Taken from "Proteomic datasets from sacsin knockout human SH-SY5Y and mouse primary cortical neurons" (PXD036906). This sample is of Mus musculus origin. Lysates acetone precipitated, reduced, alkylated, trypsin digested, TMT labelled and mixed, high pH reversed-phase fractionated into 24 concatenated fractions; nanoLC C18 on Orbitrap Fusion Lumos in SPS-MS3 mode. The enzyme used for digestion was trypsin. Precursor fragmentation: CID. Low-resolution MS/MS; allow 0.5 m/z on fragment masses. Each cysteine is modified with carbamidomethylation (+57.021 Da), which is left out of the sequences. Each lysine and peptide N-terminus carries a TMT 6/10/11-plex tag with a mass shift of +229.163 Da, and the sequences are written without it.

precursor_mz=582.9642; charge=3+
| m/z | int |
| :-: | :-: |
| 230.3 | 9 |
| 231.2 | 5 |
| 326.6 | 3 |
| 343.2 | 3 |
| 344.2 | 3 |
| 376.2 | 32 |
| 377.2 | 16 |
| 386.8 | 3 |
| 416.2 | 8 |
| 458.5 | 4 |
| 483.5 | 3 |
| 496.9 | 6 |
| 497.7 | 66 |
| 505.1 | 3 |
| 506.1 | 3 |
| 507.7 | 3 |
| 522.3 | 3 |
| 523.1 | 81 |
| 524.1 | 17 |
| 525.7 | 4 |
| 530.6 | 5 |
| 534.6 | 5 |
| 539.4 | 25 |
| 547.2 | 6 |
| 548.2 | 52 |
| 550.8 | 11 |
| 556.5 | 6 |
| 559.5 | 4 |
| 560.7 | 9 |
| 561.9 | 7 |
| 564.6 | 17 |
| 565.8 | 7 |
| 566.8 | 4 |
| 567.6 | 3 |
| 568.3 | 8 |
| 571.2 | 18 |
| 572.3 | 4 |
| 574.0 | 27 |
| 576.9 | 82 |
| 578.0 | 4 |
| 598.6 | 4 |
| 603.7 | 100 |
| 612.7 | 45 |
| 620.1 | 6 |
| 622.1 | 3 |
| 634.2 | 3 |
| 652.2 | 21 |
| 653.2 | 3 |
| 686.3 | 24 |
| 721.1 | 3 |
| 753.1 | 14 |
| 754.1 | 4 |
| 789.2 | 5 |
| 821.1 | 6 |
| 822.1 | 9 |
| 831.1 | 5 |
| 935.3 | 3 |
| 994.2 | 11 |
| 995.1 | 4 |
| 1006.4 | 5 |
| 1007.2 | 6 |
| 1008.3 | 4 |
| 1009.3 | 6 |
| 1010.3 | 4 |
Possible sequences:
1. EM[Oxidation]NPNYTEFK	0.99
Modified residues: oxidation on M2
Calculated mass: 1745.8700 Da
Mass error: +0.4 ppm
Precursor neutral mass: 1745.871 Da
Assigned peaks:
| m/z | ion |
|---|---|
| 603.7 | b8-H2O^2 |
| 576.9 | precursor-H2O^3 |
| 523.1 | y2 |
| 497.7 | b6^2 |
| 548.2 | b7^2 |
| 612.7 | b8^2 |
| 376.2 | y1 |
| 539.4 | b7-H2O^2 |
| 686.3 | b9^2 |
| 652.2 | y3 |
| 524.1 | y2 iso1 |
| 564.6 | y7^2 |
| 753.1 | y4 |
| 994.2 | b6 |
| 416.2 | b5^2 |
| 620.1 | b3 |
| 995.1 | b6 iso1 |
| 458.5 | y5^2 |
| 754.1 | y4 iso1 |
| 505.1 | y2-H2O |
| 653.2 | y3 iso1 |
| 634.2 | y3-H2O |